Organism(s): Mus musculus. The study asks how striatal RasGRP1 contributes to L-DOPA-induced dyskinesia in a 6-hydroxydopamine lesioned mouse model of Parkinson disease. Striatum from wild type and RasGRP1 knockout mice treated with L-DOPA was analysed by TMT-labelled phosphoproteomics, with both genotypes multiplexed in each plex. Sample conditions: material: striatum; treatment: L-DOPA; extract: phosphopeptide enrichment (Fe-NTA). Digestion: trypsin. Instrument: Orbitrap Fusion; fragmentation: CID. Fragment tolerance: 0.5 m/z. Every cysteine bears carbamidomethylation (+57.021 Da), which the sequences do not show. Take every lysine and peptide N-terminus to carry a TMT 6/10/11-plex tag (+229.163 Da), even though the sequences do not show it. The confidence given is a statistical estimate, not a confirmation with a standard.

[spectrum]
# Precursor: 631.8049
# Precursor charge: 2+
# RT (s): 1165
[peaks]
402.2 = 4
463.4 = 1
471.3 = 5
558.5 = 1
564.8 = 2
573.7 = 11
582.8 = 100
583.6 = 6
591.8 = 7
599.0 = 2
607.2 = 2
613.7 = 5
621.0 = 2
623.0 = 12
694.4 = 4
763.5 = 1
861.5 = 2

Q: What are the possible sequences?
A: GDS[Phospho]SGSSK
How sure: 95%
Alternative assignments: nothing close

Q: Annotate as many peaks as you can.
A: 402.2 -> b2, 471.3 -> b3-H3PO4, 582.8 -> p-H3PO4^2, 623.0 -> p-H2O^2, 694.4 -> y5, 763.5 -> y6-H3PO4, 861.5 -> y6

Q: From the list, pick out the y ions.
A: y5 and y6.

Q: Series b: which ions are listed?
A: b2.